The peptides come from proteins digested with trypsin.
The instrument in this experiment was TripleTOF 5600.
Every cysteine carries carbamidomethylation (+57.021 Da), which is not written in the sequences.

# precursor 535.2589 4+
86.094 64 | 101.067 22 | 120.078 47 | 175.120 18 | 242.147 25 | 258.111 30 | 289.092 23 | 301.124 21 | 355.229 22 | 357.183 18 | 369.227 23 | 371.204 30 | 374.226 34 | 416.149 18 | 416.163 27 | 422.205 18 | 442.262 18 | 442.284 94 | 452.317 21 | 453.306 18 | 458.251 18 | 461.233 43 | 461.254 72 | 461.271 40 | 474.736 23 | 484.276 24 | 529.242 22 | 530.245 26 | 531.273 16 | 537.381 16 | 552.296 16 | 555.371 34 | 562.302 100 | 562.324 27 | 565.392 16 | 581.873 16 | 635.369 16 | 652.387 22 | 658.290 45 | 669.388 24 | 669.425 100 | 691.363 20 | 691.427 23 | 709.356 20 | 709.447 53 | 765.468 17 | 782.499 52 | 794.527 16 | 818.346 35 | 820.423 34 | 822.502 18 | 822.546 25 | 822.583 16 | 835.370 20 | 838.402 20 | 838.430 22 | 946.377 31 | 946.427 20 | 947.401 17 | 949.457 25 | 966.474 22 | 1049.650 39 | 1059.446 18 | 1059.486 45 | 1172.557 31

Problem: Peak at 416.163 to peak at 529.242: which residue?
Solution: The gap amounts to 113.079; the matching residue is leucine or isoleucine (L/I) at residue mass 113.084.

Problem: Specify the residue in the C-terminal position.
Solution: That is arginine (R).

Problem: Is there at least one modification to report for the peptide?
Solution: None to report.

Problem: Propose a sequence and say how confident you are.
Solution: YHDLECQLIQEFTSAQR, very strong

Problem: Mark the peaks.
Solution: 86.094 -> immonium L/I; 175.120 -> y1+; 301.124 -> b2+; 357.183 -> y3-NH3+; 416.163 -> b3+; 461.254 -> y4+; 474.736 -> y8-H2O++; 529.242 -> b4+; 530.245 -> b8++; 531.273 -> y9-H2O++; 562.302 -> y5+; 658.290 -> b5+; 691.363 -> y6-H2O+; 709.356 -> y6+; 838.402 -> y7+; 946.377 -> b7+; 949.457 -> y8-NH3+; 966.474 -> y8+; 1059.446 -> b8+; 1172.557 -> b9+

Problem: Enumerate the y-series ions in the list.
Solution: y1, y4, y5, y6, y7 and y8.